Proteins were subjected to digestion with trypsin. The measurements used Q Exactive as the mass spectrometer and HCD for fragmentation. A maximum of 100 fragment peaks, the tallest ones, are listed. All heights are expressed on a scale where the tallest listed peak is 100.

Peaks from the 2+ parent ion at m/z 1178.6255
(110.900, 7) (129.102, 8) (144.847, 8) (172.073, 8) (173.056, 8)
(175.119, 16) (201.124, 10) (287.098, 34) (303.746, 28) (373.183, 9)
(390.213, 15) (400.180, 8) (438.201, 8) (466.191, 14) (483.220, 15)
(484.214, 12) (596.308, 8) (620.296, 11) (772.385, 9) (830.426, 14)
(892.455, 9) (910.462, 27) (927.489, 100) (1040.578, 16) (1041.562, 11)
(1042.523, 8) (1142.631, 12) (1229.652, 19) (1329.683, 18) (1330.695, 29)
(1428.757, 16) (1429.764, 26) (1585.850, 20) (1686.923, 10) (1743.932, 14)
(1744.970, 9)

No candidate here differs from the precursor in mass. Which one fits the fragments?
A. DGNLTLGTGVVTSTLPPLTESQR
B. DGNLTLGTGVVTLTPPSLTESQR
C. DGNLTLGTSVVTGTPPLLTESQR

DGNLTLGTGVVTSTLPPLTESQR, choice A. Tally of matched b and y ions: 13 for A, 9 for B and 8 for C.

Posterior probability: 0.99
Peak identities:
m/z 927.489: y8+
m/z 287.098: b3+
m/z 1330.695: y12+ iso1
m/z 910.462: b10-H2O+
m/z 1429.764: b15+
m/z 1329.683: y12+
m/z 1428.757: y13+
m/z 175.119: y1+
m/z 1040.578: y9+
m/z 483.220: b5-H2O+
m/z 390.213: y3+
m/z 830.426: y7+
m/z 620.296: y5+
m/z 201.124: internal-VT
m/z 772.385: b8+
m/z 373.183: y3-NH3+
m/z 400.180: b4+
m/z 596.308: b6-H2O+
m/z 173.056: b2+
m/z 172.073: internal-GN